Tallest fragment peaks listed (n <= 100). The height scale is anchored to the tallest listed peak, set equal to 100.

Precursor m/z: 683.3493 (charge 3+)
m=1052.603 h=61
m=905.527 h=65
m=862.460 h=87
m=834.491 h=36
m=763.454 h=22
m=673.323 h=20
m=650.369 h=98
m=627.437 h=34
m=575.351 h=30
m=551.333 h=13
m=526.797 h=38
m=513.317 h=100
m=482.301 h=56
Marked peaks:
- 513.317: y5
- 650.369: y6
- 905.527: y9
- 1052.603: y10
- 526.797: y10++
- 834.491: y8
- 763.454: y7
Candidate sequences:
1) PEEGAQALAEFAALHGPALR, 0.90
Precursor error: -11.0 ppm; Bond coverage: 6 of 19; Taxon: Homo sapiens; Termini: one end was not made by the enzyme

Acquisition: The analysed material came from Homo sapiens. Sample conditions: strain: P31/FUJ; material: acute myeloid leukaemia cell line cells; health: acute myeloid leukaemia; treatment: cytarabine; dose: 2 µM; time: 2 h; extract: phosphopeptide enrichment (TiO2). Proteins were subjected to digestion with trypsin. Measured on Q Exactive.